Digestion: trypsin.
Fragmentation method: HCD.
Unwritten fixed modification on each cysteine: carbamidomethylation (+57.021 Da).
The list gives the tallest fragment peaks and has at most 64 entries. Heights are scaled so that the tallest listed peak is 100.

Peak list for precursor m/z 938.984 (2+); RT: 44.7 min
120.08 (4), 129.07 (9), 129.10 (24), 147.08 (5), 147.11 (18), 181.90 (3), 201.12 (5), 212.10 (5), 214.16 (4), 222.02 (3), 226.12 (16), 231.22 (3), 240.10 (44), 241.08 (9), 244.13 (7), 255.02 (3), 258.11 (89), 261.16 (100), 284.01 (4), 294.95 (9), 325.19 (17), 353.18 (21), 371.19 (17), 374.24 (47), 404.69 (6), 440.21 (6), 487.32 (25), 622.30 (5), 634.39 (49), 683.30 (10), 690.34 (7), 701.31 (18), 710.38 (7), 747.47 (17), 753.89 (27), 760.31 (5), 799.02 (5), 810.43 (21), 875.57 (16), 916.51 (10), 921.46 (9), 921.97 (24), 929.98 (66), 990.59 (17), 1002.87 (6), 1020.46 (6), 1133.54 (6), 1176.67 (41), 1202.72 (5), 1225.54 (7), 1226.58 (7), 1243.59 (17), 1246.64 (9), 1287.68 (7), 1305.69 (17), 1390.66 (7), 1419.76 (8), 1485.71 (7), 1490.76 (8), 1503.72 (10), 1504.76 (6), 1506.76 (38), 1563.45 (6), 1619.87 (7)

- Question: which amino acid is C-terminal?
  Residue: lysine (K).

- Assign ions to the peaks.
  147.11 is y1 +K | 261.16 is y2 +N | 374.24 is y3 +I | 487.32 is y4 +L | 634.39 is y5 +F | 747.47 is y6 +I | 875.57 is y7 +K | 990.59 is y8 +D | 1176.67 is y10 +GE | 1305.69 is y11 +E | 1419.76 is y12 +N | 710.38 is y12++ | 1506.76 is y13 +S | 753.89 is y13++ | 1619.87 is y14 +I | 810.43 is y14++ | 258.11 is b2 +EQ | 371.19 is b3 +I | 701.31 is b6 +SNE | 1243.59 is b11 | 622.30 is b11++ | 1390.66 is b12 +F | 1503.72 is b13 +L | 129.10 is y1-H2O | 244.13 is y2-NH3 | 1287.68 is y11-H2O | 240.10 is b2-H2O | 241.08 is b2-NH3 | 353.18 is b3-H2O | 440.21 is b4-H2O | 683.30 is b6-H2O | 1485.71 is b13-H2O | 929.98 is precursor-H2O++ | 201.12 is internal IS | 120.08 is immonium F

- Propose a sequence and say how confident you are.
  EQISNEGEDKIFLINK
Certainty: 99%
Other contenders: none

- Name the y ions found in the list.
  y1, y2, y3, y4, y5, y6, y7, y8, y10, y11, y12, y13 and y14.

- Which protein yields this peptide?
  Transmembrane channel-like protein 6 (TMC6, Q7Z403), residues 755 to 770.

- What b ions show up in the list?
  b2, b3, b6, b11, b12 and b13.